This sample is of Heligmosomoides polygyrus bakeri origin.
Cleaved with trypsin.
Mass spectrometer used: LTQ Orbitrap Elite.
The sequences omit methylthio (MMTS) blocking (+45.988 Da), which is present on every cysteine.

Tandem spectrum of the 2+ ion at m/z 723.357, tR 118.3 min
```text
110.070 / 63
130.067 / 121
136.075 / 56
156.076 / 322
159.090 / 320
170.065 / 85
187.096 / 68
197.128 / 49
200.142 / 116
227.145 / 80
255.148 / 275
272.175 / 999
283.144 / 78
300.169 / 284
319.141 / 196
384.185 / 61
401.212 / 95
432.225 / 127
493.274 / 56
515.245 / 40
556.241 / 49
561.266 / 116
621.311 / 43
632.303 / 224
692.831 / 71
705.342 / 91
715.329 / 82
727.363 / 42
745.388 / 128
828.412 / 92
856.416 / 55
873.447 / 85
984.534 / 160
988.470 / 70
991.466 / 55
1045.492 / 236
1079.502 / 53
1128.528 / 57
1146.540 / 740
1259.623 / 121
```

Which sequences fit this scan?
WLTGDQLAELYH, 0.99

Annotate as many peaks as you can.
y1 156.08 | y2 319.14 | y3 432.23 | y4 561.27 | y5 632.30 | y6 745.39 | y7 873.45 | y8 988.47 | y9 1045.49 | y10 1146.54 | y11 1259.62 | b2 300.17 | b3 401.21 | y7-NH3 856.42 | y10-H2O 1128.53 | y11-H2O++ 621.31 | a2 272.18 | H immonium 110.07 | Y immonium 136.08 | W immonium 159.09

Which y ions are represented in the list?
y1, y2, y3, y4, y5, y6, y7, y8, y9, y10 and y11.